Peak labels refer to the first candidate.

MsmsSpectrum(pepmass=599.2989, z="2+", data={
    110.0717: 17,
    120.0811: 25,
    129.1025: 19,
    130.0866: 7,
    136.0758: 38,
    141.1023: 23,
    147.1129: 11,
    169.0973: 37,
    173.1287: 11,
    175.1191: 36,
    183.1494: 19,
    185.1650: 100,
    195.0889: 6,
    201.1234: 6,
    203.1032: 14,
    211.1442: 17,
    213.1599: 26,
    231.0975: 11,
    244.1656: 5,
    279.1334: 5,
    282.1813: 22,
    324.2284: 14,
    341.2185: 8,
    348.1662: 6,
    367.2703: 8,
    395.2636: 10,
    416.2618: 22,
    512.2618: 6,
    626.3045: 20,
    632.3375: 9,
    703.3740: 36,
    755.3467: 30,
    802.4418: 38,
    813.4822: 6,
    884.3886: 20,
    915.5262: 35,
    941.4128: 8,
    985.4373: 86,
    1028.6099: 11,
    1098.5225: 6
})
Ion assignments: y1 +R (175.12); y3 +FW(kyn) (512.26); y4 +N (626.30); y5 +E (755.35); y6 +E (884.39); y7 +T (985.44); y8 +I (1098.52); b2 +VI (213.16); y2-NH3 (348.17); a2 (185.17); int(TE-CO) (203.10); int(TE) (231.10); F immonium (120.08)
Top candidate: VITEENFW(kyn)R
Estimated confidence: 90%
Not ruled out: none
PTMs: oxidation to kynurenine on W8
Molecular formula: C54H80N14O17
Matched intensity: 46%
Bonds covered: 7 of 8
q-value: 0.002
Stretches of unproven order: F7-W8

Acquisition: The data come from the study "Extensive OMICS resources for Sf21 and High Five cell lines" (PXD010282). Organisms in this study: Spodoptera frugiperda and Trichoplusia ni. The proteins were cleaved with trypsin. These are deconvoluted peaks, so an ion of higher charge, the precursor included, can appear at its 1+ m/z.